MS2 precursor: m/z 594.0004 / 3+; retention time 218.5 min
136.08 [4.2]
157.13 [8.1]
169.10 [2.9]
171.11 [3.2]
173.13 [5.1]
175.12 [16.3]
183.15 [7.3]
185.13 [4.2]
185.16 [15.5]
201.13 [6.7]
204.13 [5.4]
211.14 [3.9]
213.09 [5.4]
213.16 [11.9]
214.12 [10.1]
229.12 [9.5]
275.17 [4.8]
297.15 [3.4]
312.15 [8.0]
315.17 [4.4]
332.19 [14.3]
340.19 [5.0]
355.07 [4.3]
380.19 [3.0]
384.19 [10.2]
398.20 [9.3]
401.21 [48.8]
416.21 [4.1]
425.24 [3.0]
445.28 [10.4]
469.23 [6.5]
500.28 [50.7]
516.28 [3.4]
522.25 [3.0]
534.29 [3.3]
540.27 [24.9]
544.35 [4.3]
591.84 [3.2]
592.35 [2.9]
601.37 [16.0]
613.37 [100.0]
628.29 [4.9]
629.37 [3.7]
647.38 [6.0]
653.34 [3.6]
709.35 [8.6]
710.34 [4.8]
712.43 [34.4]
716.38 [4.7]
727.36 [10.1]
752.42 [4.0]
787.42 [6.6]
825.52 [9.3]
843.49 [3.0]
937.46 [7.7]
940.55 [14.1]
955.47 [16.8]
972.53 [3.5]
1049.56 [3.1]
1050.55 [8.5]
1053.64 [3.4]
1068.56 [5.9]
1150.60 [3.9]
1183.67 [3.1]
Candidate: VNTTPDVLDLVLVPER (confidence 0.99)
Modified residues: none | Calculated monoisotopic mass: 1778.9778 Da | Bond coverage: 12 of 15 | Neutral mass: 1778.979 Da | Stretches of unproven order: V1-N2, P5-D6, P14-E15
Ions assigned: 175.12 [y1]; 185.16 [int VL-CO]; 201.13 [int LD-CO]; 213.09 [int PD]; 213.16 [int VL]; 214.12 [b2]; 229.12 [int LD]; 297.15 [b3-H2O]; 312.15 [int PDV]; 315.17 [b3]; 384.19 [y3-NH3]; 398.20 [b4-H2O]; 401.21 [y3]; 416.21 [b4]; 425.24 [int PDVL]; 500.28 [y4]; 540.27 [int PDVLD]; 613.37 [y5]; 628.29 [b6]; 653.34 [int PDVLDL]; 709.35 [b7-H2O]; 710.34 [b7-NH3]; 712.43 [y6]; 727.36 [b7]; 825.52 [y7]; 937.46 [b9-H2O]; 940.55 [y8]; 955.47 [b9]; 1050.55 [b10-H2O]; 1068.56 [b10]; 1150.60 [b11-NH3]

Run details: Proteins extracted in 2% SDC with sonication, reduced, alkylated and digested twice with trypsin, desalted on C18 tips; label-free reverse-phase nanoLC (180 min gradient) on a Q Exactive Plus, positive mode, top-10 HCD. Recorded for this sample: organism: Synechococcus; treatment: uninfected. Proteins were subjected to digestion with trypsin. The fragments were produced by HCD.